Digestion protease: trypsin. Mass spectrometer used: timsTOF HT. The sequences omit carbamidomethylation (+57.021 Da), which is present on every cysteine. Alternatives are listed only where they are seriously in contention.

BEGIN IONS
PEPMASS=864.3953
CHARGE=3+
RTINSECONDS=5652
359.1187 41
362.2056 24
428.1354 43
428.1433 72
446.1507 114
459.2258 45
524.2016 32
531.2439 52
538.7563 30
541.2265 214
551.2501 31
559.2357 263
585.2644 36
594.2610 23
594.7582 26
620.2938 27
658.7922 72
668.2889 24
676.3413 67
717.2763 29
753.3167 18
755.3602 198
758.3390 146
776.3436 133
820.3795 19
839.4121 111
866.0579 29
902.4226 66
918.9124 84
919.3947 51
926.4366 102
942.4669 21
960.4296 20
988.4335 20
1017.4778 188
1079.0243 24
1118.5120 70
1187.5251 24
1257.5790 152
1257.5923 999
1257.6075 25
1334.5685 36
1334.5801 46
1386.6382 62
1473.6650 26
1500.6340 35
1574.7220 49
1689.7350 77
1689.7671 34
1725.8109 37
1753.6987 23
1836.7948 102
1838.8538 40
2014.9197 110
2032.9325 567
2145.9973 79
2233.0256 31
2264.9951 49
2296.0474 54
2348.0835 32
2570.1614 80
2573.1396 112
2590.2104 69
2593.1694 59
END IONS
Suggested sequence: DQDSLPVFDTSEPSFSYDSLWR
Probability correct: 0.99
Not ruled out: -
Molecular formula: C116H163N27O41
Mass error: +5.4 ppm
Bonds covered: 13 of 21
Observed mass: 2590.164 Da
Marked peaks:
359.1187	b3
428.1433	b4-H2O
446.1507	b4
459.2258	int. PVFD
531.2439	a5
541.2265	b5-H2O
559.2357	b5
620.2938	y10-H2O^2
676.3413	y5
755.3602	b7
839.4121	y6
902.4226	b8
918.9124	y15^2
926.4366	y7
1118.5120	b10
1187.5251	b11-H2O
1257.5923	y10
1334.5801	b12
1386.6382	y11
1473.6650	y12
1500.6340	b14-H2O
1574.7220	y13
1689.7350	y14
1836.7948	y15
2014.9197	y17-H2O
2032.9325	y17
2145.9973	y18
2233.0256	y19
2348.0835	y20